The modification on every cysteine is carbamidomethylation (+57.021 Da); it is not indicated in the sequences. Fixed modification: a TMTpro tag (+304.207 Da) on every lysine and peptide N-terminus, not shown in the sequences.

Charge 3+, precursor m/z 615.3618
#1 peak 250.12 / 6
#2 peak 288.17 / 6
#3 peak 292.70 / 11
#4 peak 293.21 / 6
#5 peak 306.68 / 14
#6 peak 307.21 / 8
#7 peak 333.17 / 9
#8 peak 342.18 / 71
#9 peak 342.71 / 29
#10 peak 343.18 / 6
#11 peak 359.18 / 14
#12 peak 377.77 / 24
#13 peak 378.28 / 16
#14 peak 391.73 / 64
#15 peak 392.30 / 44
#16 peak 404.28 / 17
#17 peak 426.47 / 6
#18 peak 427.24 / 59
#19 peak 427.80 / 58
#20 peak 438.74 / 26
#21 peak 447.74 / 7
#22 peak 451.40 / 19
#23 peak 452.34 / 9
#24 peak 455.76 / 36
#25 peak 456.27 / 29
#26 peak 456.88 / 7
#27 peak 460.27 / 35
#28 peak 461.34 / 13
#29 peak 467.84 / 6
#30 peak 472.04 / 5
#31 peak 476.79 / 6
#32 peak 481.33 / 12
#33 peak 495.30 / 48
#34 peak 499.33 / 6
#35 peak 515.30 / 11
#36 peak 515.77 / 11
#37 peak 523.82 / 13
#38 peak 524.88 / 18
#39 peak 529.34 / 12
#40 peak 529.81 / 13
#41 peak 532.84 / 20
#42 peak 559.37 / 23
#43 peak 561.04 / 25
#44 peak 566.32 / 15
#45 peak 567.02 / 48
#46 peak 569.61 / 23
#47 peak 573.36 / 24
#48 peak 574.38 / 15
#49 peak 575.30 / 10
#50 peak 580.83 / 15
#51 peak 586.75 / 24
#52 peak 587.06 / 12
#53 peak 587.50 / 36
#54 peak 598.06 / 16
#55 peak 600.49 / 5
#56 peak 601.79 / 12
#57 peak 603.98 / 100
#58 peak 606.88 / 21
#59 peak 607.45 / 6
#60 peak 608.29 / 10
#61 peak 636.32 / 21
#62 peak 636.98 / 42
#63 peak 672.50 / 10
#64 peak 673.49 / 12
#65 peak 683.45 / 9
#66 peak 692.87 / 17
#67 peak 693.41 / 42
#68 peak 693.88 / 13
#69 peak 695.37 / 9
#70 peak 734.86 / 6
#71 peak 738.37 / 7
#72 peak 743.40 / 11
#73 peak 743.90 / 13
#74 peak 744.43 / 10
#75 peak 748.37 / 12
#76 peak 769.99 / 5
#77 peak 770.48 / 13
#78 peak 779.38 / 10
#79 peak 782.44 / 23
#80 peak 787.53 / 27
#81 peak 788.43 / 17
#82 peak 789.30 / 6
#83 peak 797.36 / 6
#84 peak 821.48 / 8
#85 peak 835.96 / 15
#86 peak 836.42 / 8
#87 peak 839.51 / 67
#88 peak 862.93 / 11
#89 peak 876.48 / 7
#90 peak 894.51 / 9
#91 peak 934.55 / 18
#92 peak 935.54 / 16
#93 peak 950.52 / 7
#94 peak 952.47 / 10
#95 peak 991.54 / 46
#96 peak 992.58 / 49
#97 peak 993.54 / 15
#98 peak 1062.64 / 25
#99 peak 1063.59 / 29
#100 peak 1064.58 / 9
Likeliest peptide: HGLAVAGFDVLTALR
Conf.: 99%
Theoretical neutral mass: 1843.0641 Da
Precursor error: -0.3 ppm
Matched intensity: 33%
Cleavages seen: 13 of 14
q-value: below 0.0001
Source protein: Transcriptional regulator, MarR family (KY5_1490c, A0A291Q4Q1)
Location: 56-70
Observed mass: 1843.064 Da
Fragment assignments: 250.12 -> b2^2, 288.17 -> y2, 306.68 -> b3^2, 342.18 -> b4^2 or y3-NH3, 359.18 -> y3, 391.73 -> b5^2, 427.24 -> b6^2, 455.76 -> b7^2, 460.27 -> y4, 461.34 -> y4 13C, 467.84 -> y8^2, 499.33 -> b2, 529.81 -> b8^2, 573.36 -> y5, 586.75 -> b9^2, 636.32 -> b10^2, 672.50 -> y6, 673.49 -> y13^2, 683.45 -> b4, 692.87 -> b11^2 or y14-H2O^2, 743.90 -> b12^2, 769.99 -> b13-H2O^2, 782.44 -> b5, 787.53 -> y7, 788.43 -> y7 13C, 835.96 -> b14^2, 934.55 -> y8, 991.54 -> y9, 1062.64 -> y10

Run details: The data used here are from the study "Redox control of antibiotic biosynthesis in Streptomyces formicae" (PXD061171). This sample is of Streptomyces formicae origin. Sample conditions: material: whole-cell biomass; medium: SFM agar; time: 5 days growth. Digested with trypsin. MS2 spectra: CID, acquired on Orbitrap Eclipse. Expect fragment mass errors of up to 0.5 m/z.